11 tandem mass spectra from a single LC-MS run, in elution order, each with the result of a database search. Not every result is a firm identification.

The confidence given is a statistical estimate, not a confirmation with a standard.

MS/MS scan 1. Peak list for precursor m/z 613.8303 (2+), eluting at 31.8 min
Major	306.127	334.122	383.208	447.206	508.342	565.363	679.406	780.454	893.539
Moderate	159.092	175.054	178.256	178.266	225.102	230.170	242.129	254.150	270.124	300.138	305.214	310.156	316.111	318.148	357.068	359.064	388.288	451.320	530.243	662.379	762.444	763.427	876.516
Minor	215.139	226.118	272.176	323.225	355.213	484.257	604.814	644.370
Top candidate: M(ox)WITNGGK(tmtpro)
Assignment confidence: 0.80
Also possible: MW(ox)ITNGGK(tmtpro), 0.15
Peaks accounted for (best match):
- 159.092: imm W
- 215.139: int(IT)
- 270.124: b2-CH4SO
- 305.214: cleaved tag
- 306.127: a2
- 316.111: b2-H2O
- 334.122: b2
- 383.208: b3-CH4SO
- 447.206: b3
- 451.320: y1
- 484.257: b4-CH4SO
- 508.342: y2
- 530.243: b4-H2O
- 565.363: y3
- 662.379: y4-NH3
- 679.406: y4
- 762.444: y5-H2O
- 763.427: y5-NH3
- 780.454: y5
- 876.516: y6-NH3
- 893.539: y6

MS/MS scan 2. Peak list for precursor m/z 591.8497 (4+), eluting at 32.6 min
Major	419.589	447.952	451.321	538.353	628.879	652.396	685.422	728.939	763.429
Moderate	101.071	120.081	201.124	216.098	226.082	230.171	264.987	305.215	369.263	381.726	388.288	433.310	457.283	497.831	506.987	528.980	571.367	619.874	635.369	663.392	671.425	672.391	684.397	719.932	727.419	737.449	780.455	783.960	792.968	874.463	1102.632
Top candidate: (tmtpro)-KK(tmtpro)EFDISQQNSK(tmtpro)
Assignment confidence: 0.90
Also possible: K(tmtpro)K(tmtpro)EFDISQQNSK(tmtpro), 0.05
Elemental formula: C86[13C]21H177N21[15N]6O31
Matched intensity: 77%
Peaks accounted for (best match):
- 101.071: imm Q
- 120.081: imm F
- 201.124: int(IS)
- 216.098: int(SQ)
- 305.215: cleaved tag
- 381.726: y4-H2O++
- 419.589: b5+++
- 433.310: b1
- 451.321: y1
- 457.283: b6+++
- 497.831: b3++
- 528.980: b8+++
- 538.353: y2
- 571.367: b4++
- 619.874: b5-H2O++
- 628.879: b5++
- 635.369: y3-NH3
- 652.396: y3
- 685.422: b6++
- 719.932: b7-H2O++
- 728.939: b7++
- 763.429: y4-NH3
- 780.455: y4
- 783.960: b8-H2O++
- 792.968: b8++

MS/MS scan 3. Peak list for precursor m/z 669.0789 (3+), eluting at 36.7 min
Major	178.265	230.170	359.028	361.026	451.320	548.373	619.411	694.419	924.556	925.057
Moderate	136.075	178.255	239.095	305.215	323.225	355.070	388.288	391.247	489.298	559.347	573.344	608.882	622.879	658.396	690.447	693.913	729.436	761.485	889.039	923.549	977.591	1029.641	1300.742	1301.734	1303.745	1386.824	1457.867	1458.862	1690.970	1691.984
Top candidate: (tmtpro)-E(-h2o)EK(tmtpro)PAVAAAPK(tmtpro)
Assignment confidence: 0.45
Also possible: (tmtpro)-EE(-h2o)K(tmtpro)PAVAAAPK(tmtpro), 0.45
Peaks accounted for (best match):
- 305.215: cleaved tag
- 451.320: y1
- 489.298: b3++
- 548.373: y2
- 573.344: b5++
- 619.411: y3
- 622.879: b6++
- 658.396: b7++
- 690.447: y4
- 693.913: b8++
- 729.436: b9++
- 761.485: y5
- 977.591: b3
- 1386.824: b8
- 1457.867: b9
- 1458.862: b9 isotope

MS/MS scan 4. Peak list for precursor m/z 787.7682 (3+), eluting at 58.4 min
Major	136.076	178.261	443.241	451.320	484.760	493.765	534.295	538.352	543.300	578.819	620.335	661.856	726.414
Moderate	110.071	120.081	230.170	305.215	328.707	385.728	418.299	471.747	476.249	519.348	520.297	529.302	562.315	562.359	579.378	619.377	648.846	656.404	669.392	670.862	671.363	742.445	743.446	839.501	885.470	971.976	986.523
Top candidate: (tmtpro)-LTHNDTVATTYLGMSK(tmtpro) at M+1
Assignment confidence: 0.99
Elemental formula: C91[13C]14H172N22[15N]4O32S
Matched intensity: 75%
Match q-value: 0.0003
Peaks accounted for:
- 110.071: imm H
- 136.076: imm Y
- 305.215: cleaved tag
- 328.707: b3++
- 385.728: b4++
- 418.299: b1
- 443.241: b5++
- 451.320: y1
- 484.760: b6-H2O++
- 493.765: b6++
- 519.348: b2
- 534.295: b7-H2O++
- 538.352: y2
- 543.300: b7++
- 578.819: b8++
- 620.335: b9-H2O++
- 656.404: b3
- 669.392: y3
- 670.862: b10-H2O++
- 671.363: b10-H2O++ isotope
- 726.414: y4
- 839.501: y5
- 885.470: b5
- 986.523: b6

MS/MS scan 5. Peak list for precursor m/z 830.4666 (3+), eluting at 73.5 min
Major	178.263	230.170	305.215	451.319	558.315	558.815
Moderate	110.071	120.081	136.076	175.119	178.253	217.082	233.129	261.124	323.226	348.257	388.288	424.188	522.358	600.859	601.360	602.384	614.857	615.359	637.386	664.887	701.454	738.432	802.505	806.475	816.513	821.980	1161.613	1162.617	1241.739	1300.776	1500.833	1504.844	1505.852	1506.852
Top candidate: (tmtpro)-RMLPPESLVPYYTDAK(tmtpro) at M+1
Assignment confidence: 0.99
Elemental formula: C102[13C]14H184N22[15N]4O31S
Matched intensity: 36%
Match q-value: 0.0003
Peaks accounted for:
- 136.076: imm Y
- 305.215: cleaved tag
- 424.188: int(PYY)
- 451.319: y1
- 522.358: y2
- 558.315: b7++
- 558.815: b7++ isotope
- 614.857: b8++
- 615.359: b8++ isotope
- 637.386: y3
- 738.432: y4
- 1161.613: y7
- 1162.617: y7 isotope

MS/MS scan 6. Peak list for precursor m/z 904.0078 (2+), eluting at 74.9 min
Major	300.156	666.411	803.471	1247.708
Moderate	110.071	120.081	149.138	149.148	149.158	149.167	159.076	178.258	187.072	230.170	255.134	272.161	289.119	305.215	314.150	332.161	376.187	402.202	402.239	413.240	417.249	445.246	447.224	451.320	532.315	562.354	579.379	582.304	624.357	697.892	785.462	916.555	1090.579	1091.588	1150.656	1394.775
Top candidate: DAILFPSFIHSQK(tmtpro)
Assignment confidence: 0.50
Also possible: DALLFPSFIHSQK(tmtpro), 0.50
Peaks accounted for (best match):
- 110.071: imm H
- 120.081: imm F
- 159.076: a2
- 187.072: b2
- 272.161: a3
- 300.156: b3
- 305.215: cleaved tag
- 314.150: int(FPS-H2O)
- 332.161: int(FPS)
- 413.240: b4
- 445.246: int(LFPS)
- 451.320: y1
- 532.315: y6++
- 562.354: y2-NH3
- 579.379: y2
- 582.304: int(PSFIH)
- 624.357: y8++
- 666.411: y3
- 697.892: y9++
- 785.462: y4-H2O
- 803.471: y4
- 916.555: y5
- 1150.656: y7
- 1247.708: y8
- 1394.775: y9

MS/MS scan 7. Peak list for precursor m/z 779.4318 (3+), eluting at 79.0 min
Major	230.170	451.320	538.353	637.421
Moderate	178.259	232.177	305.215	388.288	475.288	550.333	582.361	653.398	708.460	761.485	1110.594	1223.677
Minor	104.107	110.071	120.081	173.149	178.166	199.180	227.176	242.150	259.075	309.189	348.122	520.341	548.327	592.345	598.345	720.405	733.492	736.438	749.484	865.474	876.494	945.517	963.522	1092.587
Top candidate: LLVEHQGVSFLLAEM(ox)AMK(tmtpro)
Assignment confidence: 0.99
Elemental formula: C99[13C]7H175N23[15N]2O29S2
Matched intensity: 37%
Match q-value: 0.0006
Peaks accounted for:
- 110.071: imm H
- 120.081: imm F
- 199.180: a2
- 227.176: b2
- 305.215: cleaved tag
- 348.122: int(AEM(ox))
- 451.320: y1
- 582.361: y2
- 592.345: b5
- 653.398: y3
- 720.405: b6
- 736.438: y4-CH4SO
- 865.474: y5-CH4SO
- 876.494: b8
- 945.517: b9-H2O
- 963.522: b9
- 1092.587: b10-H2O
- 1110.594: b10
- 1223.677: b11

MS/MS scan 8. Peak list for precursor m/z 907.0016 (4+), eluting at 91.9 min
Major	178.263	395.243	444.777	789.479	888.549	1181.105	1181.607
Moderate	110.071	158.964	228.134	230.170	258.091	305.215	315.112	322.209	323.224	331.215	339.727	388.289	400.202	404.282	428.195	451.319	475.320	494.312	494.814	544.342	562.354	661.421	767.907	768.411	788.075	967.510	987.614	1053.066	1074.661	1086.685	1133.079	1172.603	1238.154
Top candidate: (tmtpro)-VASVQVVVIPC(cam)GITNALSEEDREALM(ox)AK(tmtpro) at M+1
Assignment confidence: 0.85
Elemental formula: C144[13C]14H269N37[15N]4O50S2
Matched intensity: 33%
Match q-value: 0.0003
Peaks accounted for:
- 305.215: cleaved tag
- 315.112: int(PC(cam)G)
- 404.282: b1
- 428.195: int(IPC(cam)G)
- 451.319: y1
- 475.320: b2
- 544.342: b3-H2O
- 562.354: b3
- 661.421: b4
- 789.479: b5
- 888.549: b6
- 987.614: b7
- 1074.661: y7-CH4SO
- 1086.685: b8

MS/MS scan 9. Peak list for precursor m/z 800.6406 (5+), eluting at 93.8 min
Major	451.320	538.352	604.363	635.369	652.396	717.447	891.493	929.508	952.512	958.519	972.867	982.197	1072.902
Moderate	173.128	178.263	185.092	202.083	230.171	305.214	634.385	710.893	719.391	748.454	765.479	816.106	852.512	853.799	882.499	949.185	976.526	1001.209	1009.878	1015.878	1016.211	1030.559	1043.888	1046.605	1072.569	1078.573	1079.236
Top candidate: (tmtpro)-GLEILTDMSRPVQLSDRETLLNSATTSLNSK(tmtpro) at M+1
Assignment confidence: 0.15
Also possible: (tmtpro)-GLEILTDMSRPVQLSDRETLLN(deam)SATTSLNSK(tmtpro), 0.15; (tmtpro)-GLEILTDMSRPVQLSDR(cit)ETLLNSATTSLNSK(tmtpro), 0.10
Peaks accounted for (best match):
- 202.083: int(NS)
- 305.214: cleaved tag
- 451.320: y1
- 538.352: y2
- 604.363: b3
- 634.385: y3-H2O
- 635.369: y3-NH3
- 652.396: y3
- 710.893: b10++
- 717.447: b4
- 748.454: y4-NH3
- 765.479: y4
- 816.106: b19+++
- 852.512: y5
- 853.799: b20+++
- 891.493: b21+++
- 958.519: b23+++
- 982.197: b24+++
- 1015.878: b25+++
- 1016.211: b25+++ isotope
- 1030.559: b16++
- 1046.605: b7
- 1078.573: b27+++

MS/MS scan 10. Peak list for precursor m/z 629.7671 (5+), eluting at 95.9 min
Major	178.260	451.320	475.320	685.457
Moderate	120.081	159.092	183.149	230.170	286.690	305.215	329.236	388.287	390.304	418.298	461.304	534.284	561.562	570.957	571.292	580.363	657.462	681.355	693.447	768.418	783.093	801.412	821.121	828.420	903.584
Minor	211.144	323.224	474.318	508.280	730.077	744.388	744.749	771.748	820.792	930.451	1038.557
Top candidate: (tmtpro)-IGPILDNSTLQSEVK(tmtpro)PILEK(tmtpro) plus a calcium ion in place of two protons (+37.947 Da), site not determined
Assignment confidence: 0.40
Peaks accounted for:
- 183.149: int(PI-CO)
- 211.144: int(PI)
- 305.215: cleaved tag
- 390.304: a1
- 418.298: b1
- 451.320: y1
- 475.320: b2
- 580.363: y2
- 657.462: a4
- 685.457: b4
- 693.447: y3
- 744.749: y14+++
- 783.093: y15+++
- 820.792: y16+++
- 821.121: y16+++ isotope
- 903.584: y5

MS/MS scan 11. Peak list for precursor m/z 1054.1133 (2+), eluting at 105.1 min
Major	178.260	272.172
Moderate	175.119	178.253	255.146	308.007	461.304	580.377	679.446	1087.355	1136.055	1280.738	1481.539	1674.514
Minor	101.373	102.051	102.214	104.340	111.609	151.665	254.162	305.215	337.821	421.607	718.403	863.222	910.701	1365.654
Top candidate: FK(tmtpro)VPDFELLLLTDPR
Assignment confidence: 0.85
Elemental formula: C94[13C]7H160N20[15N]2O26
Matched intensity: 50%
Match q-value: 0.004
Peaks accounted for:
- 175.119: y1
- 254.162: y2-H2O
- 255.146: y2-NH3
- 272.172: y2
- 305.215: cleaved tag
- 580.377: b2
- 679.446: b3

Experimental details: The specimen is from Mus musculus. Protease: trypsin. Fragmentation was carried out by HCD, with Orbitrap Fusion Lumos as the instrument.